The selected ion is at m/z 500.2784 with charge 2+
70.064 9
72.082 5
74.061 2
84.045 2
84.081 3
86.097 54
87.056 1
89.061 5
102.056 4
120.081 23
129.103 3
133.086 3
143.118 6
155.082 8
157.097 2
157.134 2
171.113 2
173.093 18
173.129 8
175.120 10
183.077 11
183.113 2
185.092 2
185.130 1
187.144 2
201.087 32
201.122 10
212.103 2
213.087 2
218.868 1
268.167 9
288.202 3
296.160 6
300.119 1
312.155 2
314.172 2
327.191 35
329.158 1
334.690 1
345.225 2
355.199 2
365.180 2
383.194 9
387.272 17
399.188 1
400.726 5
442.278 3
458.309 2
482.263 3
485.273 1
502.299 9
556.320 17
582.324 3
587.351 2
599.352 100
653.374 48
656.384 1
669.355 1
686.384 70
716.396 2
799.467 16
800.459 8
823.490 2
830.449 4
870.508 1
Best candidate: EAISPDVLR - high, 99%
Calculated mass: 998.5397 Da
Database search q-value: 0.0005
Neutral mass: 998.542 Da
Ion assignments: y5+ at 599.352, y6+ at 686.384, imm(L/I) at 86.097, b2+ at 201.087, a2+ at 173.093, y3+ at 387.272, y7+ at 799.467, b2-H2O+ at 183.077, y1+ at 175.120, int IS at 201.122, y4+ at 502.299, b4-H2O+ at 383.194, imm(P) at 70.064, int IS-CO at 173.129, b3-H2O+ at 296.160, imm(V) at 72.082, a1+ at 102.056, y2+ at 288.202, y5-NH3+ at 582.324, int SP-CO at 157.097, int SP at 185.092, int IS-H2O at 183.113, imm(E-H2O) at 84.045, int AI-CO at 157.134, b3+ at 314.172, int PD at 213.087, int PDV at 312.155, int SPD at 300.119, y6-H2O++ at 334.690, y6-NH3+ at 669.355, y4-NH3+ at 485.273, y8+ at 870.508, int SPDV at 399.188, int AI at 185.130
Further peaks fit a co-eluting peptide: GLNEEIARV (2+), giving b2+ at 171.113, y3+ at 345.225, y4+ at 458.309, y5+ at 587.351, y6+ at 716.396

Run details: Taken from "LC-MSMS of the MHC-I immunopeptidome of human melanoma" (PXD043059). The sample is from Homo sapiens. Sample details: extract: MHC class I immunoprecipitated peptides. Protease treatment was omitted before the peptides were measured. Acquisition was done on orbitrap.